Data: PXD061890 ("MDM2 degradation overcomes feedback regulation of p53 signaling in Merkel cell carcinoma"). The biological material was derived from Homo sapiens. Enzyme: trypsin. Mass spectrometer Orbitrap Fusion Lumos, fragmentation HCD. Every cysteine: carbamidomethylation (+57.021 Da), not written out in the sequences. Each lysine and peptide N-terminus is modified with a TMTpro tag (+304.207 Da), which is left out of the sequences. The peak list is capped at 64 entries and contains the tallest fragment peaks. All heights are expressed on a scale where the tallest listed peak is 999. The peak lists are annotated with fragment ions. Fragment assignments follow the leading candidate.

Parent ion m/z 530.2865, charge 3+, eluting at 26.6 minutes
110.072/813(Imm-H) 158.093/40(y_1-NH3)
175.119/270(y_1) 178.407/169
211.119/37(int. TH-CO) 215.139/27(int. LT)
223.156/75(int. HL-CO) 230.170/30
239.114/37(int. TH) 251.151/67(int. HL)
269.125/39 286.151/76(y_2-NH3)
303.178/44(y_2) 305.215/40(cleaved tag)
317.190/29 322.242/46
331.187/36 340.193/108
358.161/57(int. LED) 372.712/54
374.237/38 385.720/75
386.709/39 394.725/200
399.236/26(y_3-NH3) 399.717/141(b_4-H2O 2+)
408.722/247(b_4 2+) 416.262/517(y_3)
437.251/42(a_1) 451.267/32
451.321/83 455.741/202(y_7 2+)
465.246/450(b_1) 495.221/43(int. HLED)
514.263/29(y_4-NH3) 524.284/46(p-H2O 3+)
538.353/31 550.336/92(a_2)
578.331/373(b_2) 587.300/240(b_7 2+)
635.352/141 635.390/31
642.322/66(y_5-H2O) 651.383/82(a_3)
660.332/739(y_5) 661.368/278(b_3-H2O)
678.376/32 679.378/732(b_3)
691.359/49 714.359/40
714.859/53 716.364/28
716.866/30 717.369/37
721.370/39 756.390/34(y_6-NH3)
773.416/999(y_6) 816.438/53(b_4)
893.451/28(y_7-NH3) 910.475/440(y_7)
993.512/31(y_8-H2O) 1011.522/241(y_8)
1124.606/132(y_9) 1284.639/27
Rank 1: CLTHLEDLQR
Confidence: 0.99
Modified residues: only the fixed ones | Elemental formula: C61[13C]7H114N18[15N]2O21S | Monoisotopic mass: 1587.8364 Da | Precursor mass error: +0.8 ppm | Species: Homo sapiens | Precursor neutral mass: 1587.838 Da